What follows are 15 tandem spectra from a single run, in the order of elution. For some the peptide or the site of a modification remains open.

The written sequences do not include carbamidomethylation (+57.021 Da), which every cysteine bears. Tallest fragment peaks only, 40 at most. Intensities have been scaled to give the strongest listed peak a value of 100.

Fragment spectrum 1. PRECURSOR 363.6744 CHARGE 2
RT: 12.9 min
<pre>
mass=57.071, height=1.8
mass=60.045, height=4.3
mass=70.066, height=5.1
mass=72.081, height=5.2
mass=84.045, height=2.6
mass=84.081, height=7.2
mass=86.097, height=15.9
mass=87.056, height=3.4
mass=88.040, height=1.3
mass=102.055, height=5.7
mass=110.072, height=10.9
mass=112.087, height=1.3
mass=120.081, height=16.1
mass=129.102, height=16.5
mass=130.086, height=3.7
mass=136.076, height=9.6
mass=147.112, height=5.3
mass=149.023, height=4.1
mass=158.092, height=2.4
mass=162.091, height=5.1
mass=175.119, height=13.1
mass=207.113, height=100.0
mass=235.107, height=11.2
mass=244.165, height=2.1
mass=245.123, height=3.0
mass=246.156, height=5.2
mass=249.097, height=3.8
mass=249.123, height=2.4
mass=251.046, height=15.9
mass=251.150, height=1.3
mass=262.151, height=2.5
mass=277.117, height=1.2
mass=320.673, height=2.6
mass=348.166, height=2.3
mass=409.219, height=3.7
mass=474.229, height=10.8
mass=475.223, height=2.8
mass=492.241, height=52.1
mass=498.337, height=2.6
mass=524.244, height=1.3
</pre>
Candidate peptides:
1. SFSGSGGK (0.75)
2. another sequence or form (0.25)
Ions assigned: a1 at 60.05, imm(K-NH3) at 84.08, imm(F) at 120.08, y1-H2O at 129.10, y1-NH3 at 130.09, y1 at 147.11, a2 at 207.11, b2 at 235.11, y6-H2O at 474.23, y6-NH3 at 475.22, y6 at 492.24

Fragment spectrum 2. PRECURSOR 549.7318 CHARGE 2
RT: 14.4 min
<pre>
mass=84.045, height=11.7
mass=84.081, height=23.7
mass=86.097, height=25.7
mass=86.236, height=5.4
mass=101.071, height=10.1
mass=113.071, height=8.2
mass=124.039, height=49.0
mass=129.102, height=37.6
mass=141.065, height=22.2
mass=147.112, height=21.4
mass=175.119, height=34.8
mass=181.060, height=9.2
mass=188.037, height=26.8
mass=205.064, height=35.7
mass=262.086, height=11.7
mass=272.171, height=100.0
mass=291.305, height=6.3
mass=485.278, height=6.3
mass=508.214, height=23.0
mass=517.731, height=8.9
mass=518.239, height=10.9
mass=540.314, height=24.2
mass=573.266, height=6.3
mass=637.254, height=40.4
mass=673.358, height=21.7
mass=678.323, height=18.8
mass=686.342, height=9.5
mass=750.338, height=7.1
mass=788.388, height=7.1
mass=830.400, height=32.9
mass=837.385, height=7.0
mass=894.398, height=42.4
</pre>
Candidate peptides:
1. GM[Oxidation]GSIEAM[Oxidation]DR (0.99)
Elemental formula: C41H71N13O18S2; Backbone bonds with an ion: 6 of 9; Species: Nasonia vitripennis
Ions assigned: imm(E-H2O) at 84.05, imm(L/I) at 86.10, b2-CH4SO at 141.07, y1 at 175.12, b2 at 205.06, b3 at 262.09, y4 at 508.21, precursor-CH4SO++ at 517.73, y5-CH4SO at 573.27, y5 at 637.25, y6-CH4SO at 686.34, y6 at 750.34, y8-CH4SO at 830.40, y7 at 837.39, y8 at 894.40

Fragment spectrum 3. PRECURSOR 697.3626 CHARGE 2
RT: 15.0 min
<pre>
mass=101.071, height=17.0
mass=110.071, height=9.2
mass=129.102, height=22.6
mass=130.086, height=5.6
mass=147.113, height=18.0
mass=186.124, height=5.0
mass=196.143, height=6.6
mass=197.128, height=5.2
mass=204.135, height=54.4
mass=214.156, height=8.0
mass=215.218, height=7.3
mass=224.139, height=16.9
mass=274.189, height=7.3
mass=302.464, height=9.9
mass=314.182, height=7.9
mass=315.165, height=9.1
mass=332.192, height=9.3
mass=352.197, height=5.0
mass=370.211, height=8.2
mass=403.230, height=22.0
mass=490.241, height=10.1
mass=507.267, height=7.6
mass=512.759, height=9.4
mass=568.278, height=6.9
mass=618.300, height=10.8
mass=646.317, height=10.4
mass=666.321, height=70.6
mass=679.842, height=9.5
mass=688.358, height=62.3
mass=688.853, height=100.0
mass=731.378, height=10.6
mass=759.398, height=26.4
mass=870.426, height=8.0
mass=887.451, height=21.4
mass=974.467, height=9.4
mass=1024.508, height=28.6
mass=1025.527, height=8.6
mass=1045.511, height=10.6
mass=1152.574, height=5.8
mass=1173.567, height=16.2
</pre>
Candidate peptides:
1. QLQHQLNEAQGK (0.99)
Elemental formula: C58H96N20O20; Backbone bonds with an ion: 9 of 11
Ions assigned: a1 at 101.07, imm(H) at 110.07, y1-H2O at 129.10, y1-NH3 at 130.09, y1 at 147.11, y2-H2O at 186.12, y2 at 204.14, a2 at 214.16, b2-H2O at 224.14, y3-H2O at 314.18, y3-NH3 at 315.17, y3 at 332.19, b3-H2O at 352.20, b3 at 370.21, y4 at 403.23, b4-NH3 at 490.24, b4 at 507.27, y9++ at 512.76, y10-NH3++ at 568.28, b5-NH3 at 618.30, y6 at 646.32, precursor-H2O++ at 688.36, precursor-NH3++ at 688.85, b6-NH3 at 731.38, y7 at 759.40, y8-NH3 at 870.43, y8 at 887.45, b8-NH3 at 974.47, y9 at 1024.51, b9-NH3 at 1045.51, y10 at 1152.57, b10-NH3 at 1173.57

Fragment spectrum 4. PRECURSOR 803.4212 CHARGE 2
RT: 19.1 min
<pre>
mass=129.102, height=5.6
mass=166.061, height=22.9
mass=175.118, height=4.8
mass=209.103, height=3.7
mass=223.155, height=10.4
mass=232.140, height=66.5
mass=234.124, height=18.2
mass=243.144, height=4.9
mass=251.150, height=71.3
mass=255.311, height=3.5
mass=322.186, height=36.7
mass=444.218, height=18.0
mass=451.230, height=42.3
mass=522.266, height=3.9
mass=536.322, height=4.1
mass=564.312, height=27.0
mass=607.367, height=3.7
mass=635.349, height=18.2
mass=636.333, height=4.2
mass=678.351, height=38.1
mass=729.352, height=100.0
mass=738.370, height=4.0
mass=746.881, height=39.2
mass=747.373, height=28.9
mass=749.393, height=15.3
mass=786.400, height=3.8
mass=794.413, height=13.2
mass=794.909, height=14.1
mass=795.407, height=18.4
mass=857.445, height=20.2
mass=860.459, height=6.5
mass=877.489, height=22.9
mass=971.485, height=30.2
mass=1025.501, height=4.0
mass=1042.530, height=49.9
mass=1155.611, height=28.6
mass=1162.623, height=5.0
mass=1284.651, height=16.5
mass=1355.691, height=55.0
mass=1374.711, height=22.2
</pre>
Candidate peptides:
1. IHAEIANKPSTPDGR (0.99)
Elemental formula: C68H112N22O23; Backbone bonds with an ion: 11 of 14; Species: Nasonia vitripennis
Ions assigned: y1 at 175.12, internal HA at 209.10, a2 at 223.16, y2 at 232.14, internal NK at 243.14, b2 at 251.15, b3 at 322.19, y4 at 444.22, b4 at 451.23, a5 at 536.32, b5 at 564.31, b6 at 635.35, y13++ at 678.35, y7 at 729.35, y14-NH3++ at 738.37, y14++ at 746.88, b7 at 749.39, precursor-H2O++ at 794.41, precursor-NH3++ at 794.91, precursor-NH3++ isotope at 795.41, y8 at 857.45, b8-NH3 at 860.46, b8 at 877.49, y9 at 971.49, y10-NH3 at 1025.50, y10 at 1042.53, y11 at 1155.61, b11 at 1162.62, y12 at 1284.65, y13 at 1355.69, b13 at 1374.71

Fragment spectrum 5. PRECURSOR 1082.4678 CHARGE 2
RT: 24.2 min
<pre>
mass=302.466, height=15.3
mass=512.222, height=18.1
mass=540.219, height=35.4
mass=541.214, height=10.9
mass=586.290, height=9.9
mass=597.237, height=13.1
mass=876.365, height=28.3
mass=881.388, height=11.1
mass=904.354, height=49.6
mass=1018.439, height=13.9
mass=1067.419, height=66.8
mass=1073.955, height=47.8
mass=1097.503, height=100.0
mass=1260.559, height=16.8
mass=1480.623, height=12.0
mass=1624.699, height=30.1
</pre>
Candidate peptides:
1. [Gln->pyro-Glu]-QGAYHGSGYYPGGHYSQSHK (0.90)
Elemental formula: C97H126N28O30; Backbone bonds with an ion: 7 of 19; Species: Nasonia vitripennis
Ions assigned: a5 at 512.22, b5 at 540.22, y5 at 586.29, b6 at 597.24, y16++ at 881.39, b9 at 904.35, y19-NH3++ at 1018.44, b10 at 1067.42, precursor-NH3++ at 1073.96, y10 at 1097.50, y11 at 1260.56, y13 at 1480.62, y15 at 1624.70

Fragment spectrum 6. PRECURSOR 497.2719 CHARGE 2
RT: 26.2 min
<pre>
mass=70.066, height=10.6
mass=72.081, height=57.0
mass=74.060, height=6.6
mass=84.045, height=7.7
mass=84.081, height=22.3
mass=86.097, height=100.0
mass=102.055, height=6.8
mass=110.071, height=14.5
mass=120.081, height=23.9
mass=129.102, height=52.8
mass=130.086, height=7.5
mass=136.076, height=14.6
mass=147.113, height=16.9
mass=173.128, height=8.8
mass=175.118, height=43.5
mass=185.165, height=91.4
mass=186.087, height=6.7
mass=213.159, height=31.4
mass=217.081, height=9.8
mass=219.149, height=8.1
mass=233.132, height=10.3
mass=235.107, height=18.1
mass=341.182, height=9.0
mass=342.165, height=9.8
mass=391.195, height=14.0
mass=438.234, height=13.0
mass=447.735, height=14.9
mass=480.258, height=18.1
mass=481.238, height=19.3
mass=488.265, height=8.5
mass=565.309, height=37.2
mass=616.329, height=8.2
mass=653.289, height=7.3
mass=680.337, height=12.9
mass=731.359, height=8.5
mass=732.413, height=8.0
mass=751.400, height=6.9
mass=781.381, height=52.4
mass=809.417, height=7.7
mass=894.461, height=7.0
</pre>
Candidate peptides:
1. VLTDFRDK (0.99)
Elemental formula: C44H72N12O14; Backbone bonds with an ion: 6 of 7; Species: Nasonia vitripennis
Ions assigned: imm(V) at 72.08, imm(T) at 74.06, imm(K-NH3) at 84.08, imm(L/I) at 86.10, imm(F) at 120.08, y1-H2O at 129.10, y1-NH3 at 130.09, y1 at 147.11, a2 at 185.17, b2 at 213.16, internal TD at 217.08, y6++ at 391.20, y7++ at 447.74, precursor-H2O++ at 488.27, y4 at 565.31, y5 at 680.34, b6 at 732.41, y6 at 781.38, y7 at 894.46

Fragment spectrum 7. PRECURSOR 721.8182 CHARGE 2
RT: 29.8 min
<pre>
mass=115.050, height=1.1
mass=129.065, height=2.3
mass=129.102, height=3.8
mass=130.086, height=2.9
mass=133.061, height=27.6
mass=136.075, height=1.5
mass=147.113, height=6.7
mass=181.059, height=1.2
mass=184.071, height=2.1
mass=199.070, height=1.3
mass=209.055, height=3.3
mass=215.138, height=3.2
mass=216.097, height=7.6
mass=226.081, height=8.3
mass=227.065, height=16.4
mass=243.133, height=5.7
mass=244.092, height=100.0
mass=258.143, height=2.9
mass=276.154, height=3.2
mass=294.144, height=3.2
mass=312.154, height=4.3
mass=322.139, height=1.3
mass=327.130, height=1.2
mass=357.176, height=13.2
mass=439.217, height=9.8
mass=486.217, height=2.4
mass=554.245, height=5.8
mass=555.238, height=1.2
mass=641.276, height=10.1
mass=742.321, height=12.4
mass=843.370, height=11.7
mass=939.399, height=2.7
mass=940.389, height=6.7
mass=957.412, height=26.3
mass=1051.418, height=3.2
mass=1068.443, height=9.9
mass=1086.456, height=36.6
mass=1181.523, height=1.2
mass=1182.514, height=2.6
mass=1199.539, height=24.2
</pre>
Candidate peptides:
1. DQIENTTSDYEK (0.99)
Elemental formula: C59H91N15O27; Backbone bonds with an ion: 10 of 11; Species: Nasonia vitripennis
Ions assigned: y1-H2O at 129.10, y1-NH3 at 130.09, imm(Y) at 136.08, y1 at 147.11, internal IE-CO at 215.14, a2 at 216.10, b2-H2O at 226.08, b2-NH3 at 227.07, internal IE at 243.13, b2 at 244.09, y2-H2O at 258.14, y2 at 276.15, b3 at 357.18, y3 at 439.22, b4 at 486.22, y4 at 554.25, y5 at 641.28, y6 at 742.32, y7 at 843.37, y8-H2O at 939.40, y8-NH3 at 940.39, y8 at 957.41, y9-H2O at 1068.44, y9 at 1086.46, y10-H2O at 1181.52, y10-NH3 at 1182.51, y10 at 1199.54

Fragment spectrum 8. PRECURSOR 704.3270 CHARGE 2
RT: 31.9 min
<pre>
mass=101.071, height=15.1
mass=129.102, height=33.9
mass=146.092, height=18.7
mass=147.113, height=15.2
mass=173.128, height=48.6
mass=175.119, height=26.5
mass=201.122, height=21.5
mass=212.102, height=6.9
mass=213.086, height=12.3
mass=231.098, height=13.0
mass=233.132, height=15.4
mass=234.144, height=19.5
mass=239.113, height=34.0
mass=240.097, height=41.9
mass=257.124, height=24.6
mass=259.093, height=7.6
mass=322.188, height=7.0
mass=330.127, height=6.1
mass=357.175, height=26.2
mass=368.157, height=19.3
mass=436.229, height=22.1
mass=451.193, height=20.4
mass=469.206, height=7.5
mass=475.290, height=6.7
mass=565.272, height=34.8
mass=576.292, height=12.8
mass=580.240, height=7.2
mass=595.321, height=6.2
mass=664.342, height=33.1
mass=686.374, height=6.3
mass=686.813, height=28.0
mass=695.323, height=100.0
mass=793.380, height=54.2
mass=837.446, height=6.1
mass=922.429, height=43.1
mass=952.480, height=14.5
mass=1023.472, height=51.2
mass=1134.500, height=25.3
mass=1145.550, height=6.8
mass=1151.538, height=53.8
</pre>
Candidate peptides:
1. QQQTEEVENFR (0.99)
Elemental formula: C58H90N18O23; Backbone bonds with an ion: 9 of 10; Species: Nasonia vitripennis
Ions assigned: a1 at 101.07, y1 at 175.12, internal TE-H2O at 213.09, internal TE at 231.10, b2-H2O at 239.11, b2-NH3 at 240.10, b2 at 257.12, internal EE at 259.09, y2 at 322.19, b3-NH3 at 368.16, y3 at 436.23, b4-NH3 at 469.21, y4 at 565.27, y5 at 664.34, precursor-H2O++ at 695.32, y6 at 793.38, y7 at 922.43, y8 at 1023.47, y9-NH3 at 1134.50, y9 at 1151.54

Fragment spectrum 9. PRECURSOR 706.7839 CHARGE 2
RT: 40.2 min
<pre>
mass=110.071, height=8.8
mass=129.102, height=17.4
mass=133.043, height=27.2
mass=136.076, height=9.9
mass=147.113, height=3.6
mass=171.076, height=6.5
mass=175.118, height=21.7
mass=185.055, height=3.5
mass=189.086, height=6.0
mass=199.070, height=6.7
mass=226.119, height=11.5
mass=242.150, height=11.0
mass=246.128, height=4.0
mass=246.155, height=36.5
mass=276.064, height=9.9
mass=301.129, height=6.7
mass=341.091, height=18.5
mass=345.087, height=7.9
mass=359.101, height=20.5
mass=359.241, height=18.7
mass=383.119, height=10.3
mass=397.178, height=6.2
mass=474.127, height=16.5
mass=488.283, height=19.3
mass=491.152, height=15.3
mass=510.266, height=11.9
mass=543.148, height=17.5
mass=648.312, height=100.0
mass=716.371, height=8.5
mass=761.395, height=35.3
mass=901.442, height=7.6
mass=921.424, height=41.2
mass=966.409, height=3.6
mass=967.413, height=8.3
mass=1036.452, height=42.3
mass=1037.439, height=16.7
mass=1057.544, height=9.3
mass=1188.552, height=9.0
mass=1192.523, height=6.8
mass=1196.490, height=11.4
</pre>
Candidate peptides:
1. ESCDCICEIAR (0.99)
Elemental formula: C53H89N17O22S3; Backbone bonds with an ion: 9 of 10; Species: Nasonia vitripennis
Ions assigned: imm(C(cam)) at 133.04, y1 at 175.12, a2 at 189.09, b2-H2O at 199.07, y2 at 246.16, internal CD at 276.06, b3-H2O at 359.10, y3 at 359.24, b4-H2O at 474.13, y4 at 488.28, y5 at 648.31, y6 at 761.40, y7 at 921.42, y8 at 1036.45, y9 at 1196.49

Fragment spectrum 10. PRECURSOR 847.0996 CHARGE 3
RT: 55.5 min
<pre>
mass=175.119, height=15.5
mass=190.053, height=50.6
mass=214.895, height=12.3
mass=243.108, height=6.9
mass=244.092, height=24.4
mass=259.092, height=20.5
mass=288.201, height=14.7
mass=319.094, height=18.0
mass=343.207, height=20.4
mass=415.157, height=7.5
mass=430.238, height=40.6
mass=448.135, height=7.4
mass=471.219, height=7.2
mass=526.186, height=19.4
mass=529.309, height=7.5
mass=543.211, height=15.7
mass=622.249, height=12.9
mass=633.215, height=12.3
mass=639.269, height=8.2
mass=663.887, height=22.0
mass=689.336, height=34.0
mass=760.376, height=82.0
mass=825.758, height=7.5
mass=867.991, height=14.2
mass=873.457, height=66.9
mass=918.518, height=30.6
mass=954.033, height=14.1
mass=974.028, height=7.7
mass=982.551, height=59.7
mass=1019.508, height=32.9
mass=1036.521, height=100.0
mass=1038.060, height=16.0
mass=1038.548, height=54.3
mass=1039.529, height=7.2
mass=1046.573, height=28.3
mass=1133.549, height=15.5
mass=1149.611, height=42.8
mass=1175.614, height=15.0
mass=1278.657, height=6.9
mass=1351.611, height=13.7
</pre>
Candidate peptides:
1. [Acetyl]-M[Oxidation]EEQGATSAHIPLRENLVSTAVK (0.90)
Elemental formula: C107H179N31O38S; Backbone bonds with an ion: 8 of 22; Species: Nasonia vitripennis
Ions assigned: b1 at 190.05, b2 at 319.09, b3 at 448.14, b5 at 633.22, y12++ at 663.89, precursor-CH4SO+++ at 825.76, y16++ at 867.99, y17++ at 918.52, y18++ at 954.03, y19-NH3++ at 974.03, y19++ at 982.55, y20-NH3++ at 1038.06, y20++ at 1046.57, y22++ at 1175.61
Probably co-isolated: ANDNQLYIACVSPAR (2+), giving y1 at 175.12, y3 at 343.21, b4 at 415.16, y4 at 430.24, y5 at 529.31, b5 at 543.21, y6 at 689.34, y7 at 760.38, y8 at 873.46, y9 at 1036.52

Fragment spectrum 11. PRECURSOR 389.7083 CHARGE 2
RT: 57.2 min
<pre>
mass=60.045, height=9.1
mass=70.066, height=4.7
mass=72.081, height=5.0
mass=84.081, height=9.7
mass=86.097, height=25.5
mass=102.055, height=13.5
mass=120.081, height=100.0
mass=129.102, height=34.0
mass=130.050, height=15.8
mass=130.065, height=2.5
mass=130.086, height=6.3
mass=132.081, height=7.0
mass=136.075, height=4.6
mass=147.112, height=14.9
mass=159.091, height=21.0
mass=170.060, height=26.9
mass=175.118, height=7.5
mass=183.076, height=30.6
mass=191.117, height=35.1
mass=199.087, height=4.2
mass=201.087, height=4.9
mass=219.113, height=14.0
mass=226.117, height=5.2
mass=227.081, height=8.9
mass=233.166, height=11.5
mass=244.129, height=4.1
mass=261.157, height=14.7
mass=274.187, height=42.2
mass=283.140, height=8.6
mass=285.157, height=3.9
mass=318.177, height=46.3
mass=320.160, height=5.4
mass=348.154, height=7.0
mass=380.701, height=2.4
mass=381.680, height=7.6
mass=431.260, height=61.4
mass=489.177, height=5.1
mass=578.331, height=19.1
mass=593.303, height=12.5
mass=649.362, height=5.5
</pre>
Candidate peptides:
1. [Acetyl]-SAFLGNK (0.99)
Elemental formula: C35H55N9O11; Backbone bonds with an ion: 6 of 6; Species: Nasonia vitripennis
Ions assigned: imm(S) at 60.05, imm(K-NH3) at 84.08, imm(L/I) at 86.10, a1 at 102.06, imm(F) at 120.08, y1-H2O at 129.10, b1 at 130.05, y1-NH3 at 130.09, y1 at 147.11, b2-H2O at 183.08, internal AF-CO at 191.12, b2 at 201.09, internal AF at 219.11, y2-NH3 at 244.13, y2 at 261.16, internal LGN at 285.16, y3 at 318.18, a3 at 320.16, b3 at 348.15, precursor-H2O++ at 380.70, y4 at 431.26, y5 at 578.33, y6 at 649.36

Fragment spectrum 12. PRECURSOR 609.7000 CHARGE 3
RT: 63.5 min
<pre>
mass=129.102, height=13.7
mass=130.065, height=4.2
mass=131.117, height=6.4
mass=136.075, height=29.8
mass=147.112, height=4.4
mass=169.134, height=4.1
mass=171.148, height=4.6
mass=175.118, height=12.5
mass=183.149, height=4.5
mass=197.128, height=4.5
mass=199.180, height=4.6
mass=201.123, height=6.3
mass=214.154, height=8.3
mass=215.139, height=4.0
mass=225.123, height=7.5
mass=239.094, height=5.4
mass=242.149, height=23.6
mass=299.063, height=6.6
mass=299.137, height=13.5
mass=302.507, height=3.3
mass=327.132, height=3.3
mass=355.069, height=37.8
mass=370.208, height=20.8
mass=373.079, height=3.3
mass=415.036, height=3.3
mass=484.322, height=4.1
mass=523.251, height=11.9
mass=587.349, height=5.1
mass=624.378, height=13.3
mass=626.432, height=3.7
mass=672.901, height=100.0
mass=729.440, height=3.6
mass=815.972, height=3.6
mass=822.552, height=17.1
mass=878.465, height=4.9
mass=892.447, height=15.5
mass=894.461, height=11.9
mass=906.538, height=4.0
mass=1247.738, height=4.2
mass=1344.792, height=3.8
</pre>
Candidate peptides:
1. IQQIPPVNDPLKPLVR (0.90)
Elemental formula: C84H143N23O22; Backbone bonds with an ion: 7 of 15; Species: Nasonia vitripennis
Ions assigned: internal PV-CO at 169.13, y1 at 175.12, internal PV at 197.13, a2 at 214.15, b2-NH3 at 225.12, b2 at 242.15, b3 at 370.21, y4 at 484.32, internal PPVND at 523.25, y11++ at 624.38, y12++ at 672.90, y13++ at 729.44, y7 at 822.55, y11 at 1247.74, y12 at 1344.79

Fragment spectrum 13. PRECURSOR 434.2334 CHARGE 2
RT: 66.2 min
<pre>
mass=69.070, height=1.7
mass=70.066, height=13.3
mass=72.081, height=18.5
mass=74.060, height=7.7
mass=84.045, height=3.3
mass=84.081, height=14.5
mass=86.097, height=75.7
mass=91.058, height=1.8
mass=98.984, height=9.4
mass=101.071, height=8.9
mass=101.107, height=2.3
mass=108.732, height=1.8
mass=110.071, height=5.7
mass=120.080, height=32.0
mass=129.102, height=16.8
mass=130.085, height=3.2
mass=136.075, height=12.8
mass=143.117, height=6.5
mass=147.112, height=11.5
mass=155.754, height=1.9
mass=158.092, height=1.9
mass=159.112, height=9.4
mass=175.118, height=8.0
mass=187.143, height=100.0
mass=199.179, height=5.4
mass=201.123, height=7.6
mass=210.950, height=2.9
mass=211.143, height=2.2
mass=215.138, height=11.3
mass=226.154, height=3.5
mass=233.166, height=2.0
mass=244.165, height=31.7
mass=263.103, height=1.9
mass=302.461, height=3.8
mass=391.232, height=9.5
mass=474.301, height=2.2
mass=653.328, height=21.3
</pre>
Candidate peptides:
1. TIFDFPK (0.95)
Elemental formula: C43H62N8O11; Backbone bonds with an ion: 4 of 6; Species: Nasonia vitripennis
Ions assigned: imm(P) at 70.07, a1 at 74.06, imm(K-NH3) at 84.08, imm(L/I) at 86.10, imm(K) at 101.11, imm(F) at 120.08, y1-H2O at 129.10, y1-NH3 at 130.09, y1 at 147.11, a2 at 187.14, b2 at 215.14, y2-H2O at 226.15, y2 at 244.17, internal FD at 263.10, y3 at 391.23, y5 at 653.33

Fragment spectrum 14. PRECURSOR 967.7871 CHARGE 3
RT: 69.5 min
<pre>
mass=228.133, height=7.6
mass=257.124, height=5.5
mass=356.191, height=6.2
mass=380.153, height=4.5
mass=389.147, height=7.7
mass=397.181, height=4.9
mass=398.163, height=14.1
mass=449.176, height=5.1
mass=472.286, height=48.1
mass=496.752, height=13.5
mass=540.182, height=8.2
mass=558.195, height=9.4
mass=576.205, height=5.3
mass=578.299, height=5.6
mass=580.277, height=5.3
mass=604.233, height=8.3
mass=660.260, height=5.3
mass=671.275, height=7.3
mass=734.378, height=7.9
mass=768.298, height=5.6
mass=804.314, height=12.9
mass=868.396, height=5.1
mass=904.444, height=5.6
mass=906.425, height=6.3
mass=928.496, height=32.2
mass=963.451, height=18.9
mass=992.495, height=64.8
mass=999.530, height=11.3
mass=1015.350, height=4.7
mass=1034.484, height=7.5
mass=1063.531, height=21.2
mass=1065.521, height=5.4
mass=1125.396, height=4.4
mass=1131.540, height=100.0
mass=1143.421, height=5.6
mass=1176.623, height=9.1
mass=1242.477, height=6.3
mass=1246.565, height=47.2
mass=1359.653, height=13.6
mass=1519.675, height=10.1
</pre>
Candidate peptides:
1. CSTCQGTGYQVQVQQLAPGM[Oxidation]IQQFR (0.90)
Elemental formula: C121H193N37O40S3; Backbone bonds with an ion: 7 of 24; Species: Nasonia vitripennis
Ions assigned: internal QVQ at 356.19, y8++ at 496.75, y4 at 578.30, y8-CH4SO at 928.50, y8 at 992.50, y9-CH4SO at 999.53, b9 at 1015.35, y9 at 1063.53, b10-H2O at 1125.40, b10 at 1143.42, y10 at 1176.62, b11 at 1242.48

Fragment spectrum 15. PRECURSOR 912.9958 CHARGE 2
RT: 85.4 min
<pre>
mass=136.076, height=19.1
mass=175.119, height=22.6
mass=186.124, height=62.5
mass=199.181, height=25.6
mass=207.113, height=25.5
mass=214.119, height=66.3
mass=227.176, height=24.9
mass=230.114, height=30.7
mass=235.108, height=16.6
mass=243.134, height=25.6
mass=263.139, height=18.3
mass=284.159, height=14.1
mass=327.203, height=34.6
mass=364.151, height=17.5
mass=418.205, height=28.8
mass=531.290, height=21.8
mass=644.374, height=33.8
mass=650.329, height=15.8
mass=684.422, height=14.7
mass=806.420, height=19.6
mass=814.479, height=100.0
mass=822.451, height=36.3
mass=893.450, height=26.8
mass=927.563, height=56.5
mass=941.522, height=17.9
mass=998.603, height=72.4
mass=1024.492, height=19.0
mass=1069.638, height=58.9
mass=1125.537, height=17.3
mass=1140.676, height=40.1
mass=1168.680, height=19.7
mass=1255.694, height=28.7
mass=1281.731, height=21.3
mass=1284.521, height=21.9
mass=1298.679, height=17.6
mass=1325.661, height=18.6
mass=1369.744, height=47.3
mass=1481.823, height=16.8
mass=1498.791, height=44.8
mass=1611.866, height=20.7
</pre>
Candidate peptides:
1. NVLENDAAALGLLINER (0.99)
Elemental formula: C78H133N23O27; Backbone bonds with an ion: 13 of 16; Species: Nasonia vitripennis
Ions assigned: y1 at 175.12, a2 at 186.12, internal LL-CO at 199.18, b2 at 214.12, internal LL at 227.18, internal LE at 243.13, b3 at 327.20, y3 at 418.21, y4 at 531.29, y5 at 644.37, y7 at 814.48, y8 at 927.56, y9 at 998.60, y10 at 1069.64, y11 at 1140.68, y12 at 1255.69, y13 at 1369.74, y14 at 1498.79, y15 at 1611.87
Probably co-isolated: LSTPTYGDLNHLVSLTMSGVTTCLR (3+), giving y5 at 650.33, y7 at 806.42, y8 at 893.45, y9 at 1024.49, y10 at 1125.54, y12 at 1325.66

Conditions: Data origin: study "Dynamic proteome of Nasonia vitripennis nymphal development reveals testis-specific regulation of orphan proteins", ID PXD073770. The origin of the sample is Nasonia vitripennis. Digestion of the proteins employed trypsin. Data were collected on Q Exactive HF.